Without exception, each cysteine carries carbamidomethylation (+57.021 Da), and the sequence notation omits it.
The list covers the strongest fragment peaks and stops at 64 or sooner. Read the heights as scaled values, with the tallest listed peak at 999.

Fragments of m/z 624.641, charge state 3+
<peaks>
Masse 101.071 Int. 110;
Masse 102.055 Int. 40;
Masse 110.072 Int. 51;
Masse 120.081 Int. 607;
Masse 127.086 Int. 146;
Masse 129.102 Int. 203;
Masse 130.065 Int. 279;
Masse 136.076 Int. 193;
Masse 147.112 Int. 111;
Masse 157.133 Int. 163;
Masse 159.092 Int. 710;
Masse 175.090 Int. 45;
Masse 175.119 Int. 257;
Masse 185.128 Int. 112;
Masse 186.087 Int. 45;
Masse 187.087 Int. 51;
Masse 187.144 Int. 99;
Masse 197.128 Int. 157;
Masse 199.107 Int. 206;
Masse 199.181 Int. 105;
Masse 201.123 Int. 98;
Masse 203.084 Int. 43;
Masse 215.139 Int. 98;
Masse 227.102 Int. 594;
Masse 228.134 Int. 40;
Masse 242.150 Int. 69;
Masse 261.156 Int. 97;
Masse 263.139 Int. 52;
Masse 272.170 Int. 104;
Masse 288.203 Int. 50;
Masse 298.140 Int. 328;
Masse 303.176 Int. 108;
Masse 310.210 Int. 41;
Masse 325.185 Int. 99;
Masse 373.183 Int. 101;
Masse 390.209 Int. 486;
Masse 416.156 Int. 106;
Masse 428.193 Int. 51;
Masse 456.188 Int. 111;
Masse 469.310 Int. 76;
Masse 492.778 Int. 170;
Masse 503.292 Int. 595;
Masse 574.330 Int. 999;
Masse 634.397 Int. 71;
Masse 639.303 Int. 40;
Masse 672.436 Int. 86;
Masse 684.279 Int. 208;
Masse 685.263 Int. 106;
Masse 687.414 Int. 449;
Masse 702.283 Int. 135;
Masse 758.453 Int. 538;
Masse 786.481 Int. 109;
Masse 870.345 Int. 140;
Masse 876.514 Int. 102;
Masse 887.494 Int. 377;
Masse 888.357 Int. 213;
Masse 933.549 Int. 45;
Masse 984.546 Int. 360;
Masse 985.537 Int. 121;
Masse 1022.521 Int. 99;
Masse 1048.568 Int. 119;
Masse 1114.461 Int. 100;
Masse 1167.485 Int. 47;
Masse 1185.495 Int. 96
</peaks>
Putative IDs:
- QGTWGGDWPEALAISQR, probability 99%
Modifications: none
Chemical formula: C83H122N24O26
Backbone bonds with an ion: 11 of 16
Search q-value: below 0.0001
Source protein: IgG receptor FcRn large subunit p51 (FCGRT, P55899)
Position in protein: 147-163
Organism: Homo sapiens
Neutral mass: 1870.901 Da
Fragment ions:
<peaks>
Masse 101.071 Int. 110 [a1];
Masse 102.055 Int. 40 [imm E];
Masse 110.072 Int. 51 [unassigned];
Masse 120.081 Int. 607 [unassigned];
Masse 127.086 Int. 146 [unassigned];
Masse 129.102 Int. 203 [unassigned];
Masse 130.065 Int. 279 [unassigned];
Masse 136.076 Int. 193 [unassigned];
Masse 147.112 Int. 111 [unassigned];
Masse 157.133 Int. 163 [internal AL-CO];
Masse 159.092 Int. 710 [imm W];
Masse 175.090 Int. 45 [unassigned];
Masse 175.119 Int. 257 [y1];
Masse 185.128 Int. 112 [internal AL];
Masse 186.087 Int. 45 [b2];
Masse 187.087 Int. 51 [unassigned];
Masse 187.144 Int. 99 [unassigned];
Masse 197.128 Int. 157 [unassigned];
Masse 199.107 Int. 206 [internal PE-CO];
Masse 199.181 Int. 105 [unassigned];
Masse 201.123 Int. 98 [internal IS];
Masse 203.084 Int. 43 [unassigned];
Masse 215.139 Int. 98 [unassigned];
Masse 227.102 Int. 594 [internal PE];
Masse 228.134 Int. 40 [unassigned];
Masse 242.150 Int. 69 [unassigned];
Masse 261.156 Int. 97 [unassigned];
Masse 263.139 Int. 52 [unassigned];
Masse 272.170 Int. 104 [unassigned];
Masse 288.203 Int. 50 [unassigned];
Masse 298.140 Int. 328 [internal PEA];
Masse 303.176 Int. 108 [y2];
Masse 310.210 Int. 41 [unassigned];
Masse 325.185 Int. 99 [unassigned];
Masse 373.183 Int. 101 [y3-NH3];
Masse 390.209 Int. 486 [y3];
Masse 416.156 Int. 106 [internal WGGD];
Masse 428.193 Int. 51 [unassigned];
Masse 456.188 Int. 111 [b4-NH3];
Masse 469.310 Int. 76 [unassigned];
Masse 492.778 Int. 170 [y9^2];
Masse 503.292 Int. 595 [y4];
Masse 574.330 Int. 999 [y5];
Masse 634.397 Int. 71 [unassigned];
Masse 639.303 Int. 40 [unassigned];
Masse 672.436 Int. 86 [unassigned];
Masse 684.279 Int. 208 [b7-H2O];
Masse 685.263 Int. 106 [b7-NH3];
Masse 687.414 Int. 449 [y6];
Masse 702.283 Int. 135 [b7];
Masse 758.453 Int. 538 [y7];
Masse 786.481 Int. 109 [unassigned];
Masse 870.345 Int. 140 [b8-H2O];
Masse 876.514 Int. 102 [unassigned];
Masse 887.494 Int. 377 [y8];
Masse 888.357 Int. 213 [b8];
Masse 933.549 Int. 45 [unassigned];
Masse 984.546 Int. 360 [y9];
Masse 985.537 Int. 121 [unassigned];
Masse 1022.521 Int. 99 [unassigned];
Masse 1048.568 Int. 119 [unassigned];
Masse 1114.461 Int. 100 [b10];
Masse 1167.485 Int. 47 [b11-H2O];
Masse 1185.495 Int. 96 [b11]
</peaks>

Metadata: The biological source of the sample is Homo sapiens. Enzymatic digestion was performed using trypsin. Setup: Q Exactive Plus, HCD.